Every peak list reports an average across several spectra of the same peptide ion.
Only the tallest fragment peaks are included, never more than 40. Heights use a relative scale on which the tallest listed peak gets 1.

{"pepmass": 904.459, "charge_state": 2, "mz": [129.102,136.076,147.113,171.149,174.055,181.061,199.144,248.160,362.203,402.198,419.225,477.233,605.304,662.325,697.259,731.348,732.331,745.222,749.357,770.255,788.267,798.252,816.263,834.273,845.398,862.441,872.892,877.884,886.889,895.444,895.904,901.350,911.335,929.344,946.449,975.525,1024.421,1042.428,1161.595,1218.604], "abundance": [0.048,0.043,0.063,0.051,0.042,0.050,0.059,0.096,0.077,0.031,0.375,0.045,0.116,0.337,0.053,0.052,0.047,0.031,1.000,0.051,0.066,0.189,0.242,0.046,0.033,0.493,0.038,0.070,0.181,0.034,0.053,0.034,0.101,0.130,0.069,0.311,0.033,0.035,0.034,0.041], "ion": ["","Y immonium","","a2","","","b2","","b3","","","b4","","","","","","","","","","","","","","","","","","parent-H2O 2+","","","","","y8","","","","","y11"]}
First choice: VVYDISGKPPATIEW(+3.99)E
P(correct): 90%
Lower-ranked matches: -
Mods: oxidation to kynurenine on W15 | Monoisotopic mass: 1806.9040 Da | Explained intensity: 9% | Cleavages seen: 5 of 15 | Protein's organism: Escherichia coli | Stretches of unproven order: S6-K8, P9-E16

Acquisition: The sample material stems from Escherichia coli. Which fragmentation method? HCD.